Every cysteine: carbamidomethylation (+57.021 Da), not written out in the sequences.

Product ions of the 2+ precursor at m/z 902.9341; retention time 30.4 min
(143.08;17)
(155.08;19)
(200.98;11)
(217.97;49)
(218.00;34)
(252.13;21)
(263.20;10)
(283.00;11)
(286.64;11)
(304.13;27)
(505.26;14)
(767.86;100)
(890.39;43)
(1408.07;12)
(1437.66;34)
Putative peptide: AAQPPGPPAQPCQLCGR (confidence 90%)
PTMs: only the fixed ones | Molecular formula: C75H121N25O23S2 | Intensity explained: 56% | Bonds covered: 4 of 16 | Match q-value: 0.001 | Source protein: Zinc finger protein 428 (ZNF428, E1BJ55) | Species: Bos taurus | Precursor neutral mass: 1803.854 Da
Annotation: 890.39 [y7], 1437.66 [y13], 767.86 [y14²⁺], 143.08 [b2], 155.08 [internal PG], 252.13 [internal PPG]

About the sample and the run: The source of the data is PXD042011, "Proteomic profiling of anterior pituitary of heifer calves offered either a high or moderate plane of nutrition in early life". The sample was prepared from Bos taurus. Experimental condition: material: anterior pituitary; treatment: high plane of nutrition; time: 21 weeks of age. Digestion of the proteins employed trypsin. Fragmentation: HCD; instrument: Q Exactive HF.